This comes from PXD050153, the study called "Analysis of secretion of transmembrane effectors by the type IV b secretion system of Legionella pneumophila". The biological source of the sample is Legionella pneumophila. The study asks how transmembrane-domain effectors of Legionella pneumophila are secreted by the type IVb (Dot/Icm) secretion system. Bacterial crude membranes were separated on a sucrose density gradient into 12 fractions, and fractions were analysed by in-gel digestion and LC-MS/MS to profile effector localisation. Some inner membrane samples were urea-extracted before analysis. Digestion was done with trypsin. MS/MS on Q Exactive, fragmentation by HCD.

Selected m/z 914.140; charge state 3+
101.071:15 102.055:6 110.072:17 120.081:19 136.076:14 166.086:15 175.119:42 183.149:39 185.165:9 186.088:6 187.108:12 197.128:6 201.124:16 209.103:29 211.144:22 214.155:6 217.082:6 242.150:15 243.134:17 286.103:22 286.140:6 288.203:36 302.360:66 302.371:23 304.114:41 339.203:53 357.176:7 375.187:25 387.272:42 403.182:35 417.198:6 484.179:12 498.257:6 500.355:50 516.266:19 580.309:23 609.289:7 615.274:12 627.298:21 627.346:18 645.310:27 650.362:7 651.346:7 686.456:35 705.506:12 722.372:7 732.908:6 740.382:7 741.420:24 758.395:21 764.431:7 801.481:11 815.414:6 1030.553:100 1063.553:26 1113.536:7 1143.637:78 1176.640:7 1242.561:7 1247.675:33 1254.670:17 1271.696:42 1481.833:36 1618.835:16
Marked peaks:
| m/z | ion |
|---|---|
| 175.119 | y1 +R |
| 288.203 | y2 +L |
| 387.272 | y3 +V |
| 500.355 | y4 +I |
| 686.456 | y6 +SV |
| 801.481 | y7 +D |
| 1030.553 | y9 +DN |
| 1143.637 | y10 +I |
| 1271.696 | y11 +Q |
| 1481.833 | y13 +PI |
| 741.420 | y13++ |
| 304.114 | b3 +STD |
| 403.182 | b4 +V |
| 516.266 | b5 +L |
| 645.310 | b6 +E |
| 758.395 | b7 +L |
| 815.414 | b8 +G |
| 1254.670 | y11-NH3 |
| 627.346 | y11-H2O++ |
| 732.908 | y13-NH3++ |
| 286.103 | b3-H2O |
| 498.257 | b5-H2O |
| 627.298 | b6-H2O |
| 740.382 | b7-H2O |
| 375.187 | a4 |
| 183.149 | int PI-CO |
| 187.108 | int SV |
| 211.144 | int PI |
| 214.155 | int IQ-CO |
| 217.082 | int TD |
| 242.150 | int IQ |
| 243.134 | int LE |
| 339.203 | int PIQ |
| 357.176 | int QID |
| 101.071 | imm Q |
| 102.055 | imm E |
Potential peptides:
- STDVLELGNNSEPIQIDNDSVIVLR, 0.99
Elemental formula: C116H194N32O44
Share of listed intensity explained: 70%
Cleavages seen: 16 of 24
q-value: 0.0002
Neutral mass: 2739.398 Da
Peptide ends: one end was not made by the enzyme
Order not shown by the fragments: S1-D3, N9-E12, P13-I14, D17-N18, S20-V21